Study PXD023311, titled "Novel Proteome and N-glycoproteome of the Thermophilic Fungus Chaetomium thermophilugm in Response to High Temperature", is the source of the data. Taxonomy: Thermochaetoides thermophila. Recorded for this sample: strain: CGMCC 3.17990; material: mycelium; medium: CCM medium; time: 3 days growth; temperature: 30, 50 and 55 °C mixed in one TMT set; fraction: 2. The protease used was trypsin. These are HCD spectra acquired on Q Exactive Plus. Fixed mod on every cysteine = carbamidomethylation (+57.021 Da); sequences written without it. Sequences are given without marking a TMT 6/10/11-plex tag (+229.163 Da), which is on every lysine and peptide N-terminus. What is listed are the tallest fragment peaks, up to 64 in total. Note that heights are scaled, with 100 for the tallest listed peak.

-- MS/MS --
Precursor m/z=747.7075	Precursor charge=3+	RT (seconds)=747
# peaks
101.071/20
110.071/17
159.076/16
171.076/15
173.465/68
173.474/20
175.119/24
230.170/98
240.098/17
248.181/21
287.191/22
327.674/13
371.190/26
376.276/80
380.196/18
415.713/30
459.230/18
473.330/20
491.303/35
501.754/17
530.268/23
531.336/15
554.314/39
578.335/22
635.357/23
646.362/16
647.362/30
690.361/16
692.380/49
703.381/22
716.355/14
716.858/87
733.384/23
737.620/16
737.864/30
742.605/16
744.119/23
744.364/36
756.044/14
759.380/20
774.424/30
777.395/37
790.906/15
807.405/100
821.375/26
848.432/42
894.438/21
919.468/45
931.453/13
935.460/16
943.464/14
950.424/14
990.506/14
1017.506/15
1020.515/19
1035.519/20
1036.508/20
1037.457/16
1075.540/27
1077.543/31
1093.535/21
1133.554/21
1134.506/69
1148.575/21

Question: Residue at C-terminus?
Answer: Lysine, i.e. K.

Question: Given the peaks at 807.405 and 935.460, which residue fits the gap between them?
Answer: Taking the difference yields 128.055, in agreement with glutamine (Q), residue mass 128.059.

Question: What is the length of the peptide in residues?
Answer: Its length is 20 residues.

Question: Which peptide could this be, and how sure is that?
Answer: ASNTSSAATGAGTQN[+0.9840]GGSDK
Probability: 0.99

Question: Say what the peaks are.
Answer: y1+ at 376.276, y2+ at 491.303, y3+ at 578.335, y4+ at 635.357, y5+ at 692.380, y6+ at 807.405, y7+ at 935.460, y8+ at 1036.508, y9+ at 1093.535, b5+ at 690.361, b6+ at 777.395, b7+ at 848.432, b8+ at 919.468, b9+ at 1020.515, b10+ at 1077.543, b11+ at 1148.575, y7-H2O++ at 459.230, b6-H2O+ at 759.380, imm Q at 101.071, cleaved tag at 230.170

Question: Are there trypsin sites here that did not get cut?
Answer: None were missed.

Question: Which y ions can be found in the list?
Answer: y1, y2, y3, y4, y5, y6, y7, y8 and y9.

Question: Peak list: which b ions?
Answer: b5, b6, b7, b8, b9, b10 and b11.